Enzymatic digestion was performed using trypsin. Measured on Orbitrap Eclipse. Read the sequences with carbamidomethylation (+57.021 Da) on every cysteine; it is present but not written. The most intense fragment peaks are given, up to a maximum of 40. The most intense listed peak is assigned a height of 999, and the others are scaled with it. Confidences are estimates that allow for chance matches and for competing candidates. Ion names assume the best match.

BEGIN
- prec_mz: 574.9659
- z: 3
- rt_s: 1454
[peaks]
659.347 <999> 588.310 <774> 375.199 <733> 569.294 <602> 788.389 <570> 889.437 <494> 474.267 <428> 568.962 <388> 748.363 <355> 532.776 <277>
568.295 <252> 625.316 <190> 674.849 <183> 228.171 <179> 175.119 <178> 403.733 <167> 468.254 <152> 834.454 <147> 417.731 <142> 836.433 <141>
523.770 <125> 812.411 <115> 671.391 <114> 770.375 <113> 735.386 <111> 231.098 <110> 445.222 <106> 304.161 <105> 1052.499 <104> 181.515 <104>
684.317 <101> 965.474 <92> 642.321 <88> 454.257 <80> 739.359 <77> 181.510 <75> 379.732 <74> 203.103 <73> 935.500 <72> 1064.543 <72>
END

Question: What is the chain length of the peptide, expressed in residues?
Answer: 15 residues in total.

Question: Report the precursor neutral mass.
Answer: Result 1721.876 Da; calc: (m/z − 1.00728) × 3.

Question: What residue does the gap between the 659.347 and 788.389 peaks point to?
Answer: A residue mass of 129.043, that of glutamate (E), matches the observed gap of 129.042.

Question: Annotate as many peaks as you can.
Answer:
175.119	y1
203.103	int(TE-CO)
228.171	b2
231.098	int(TE)
304.161	y2
375.199	y3
417.731	b7++
445.222	y8++
468.254	b8++
474.267	y4
523.770	b9-H2O++
532.776	b9++
568.295	b10++
568.962	precursor-H2O+++
569.294	precursor-NH3+++
588.310	y5
625.316	b11++
642.321	y6-NH3
659.347	y6
671.391	b6
674.849	b12++
684.317	y12++
739.359	y13-H2O++
748.363	y13++
770.375	y7-H2O
788.389	y7
812.411	y14++
834.454	b7
889.437	y8
935.500	b8
1052.499	y9
1064.543	b9

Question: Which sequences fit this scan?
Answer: VKKPSMYTEANVAER
P(correct): 99%

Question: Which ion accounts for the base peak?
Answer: Ion: y6. m/z: 659.347. Corresponds to the last 6 residues (ANVAER), charge 1+.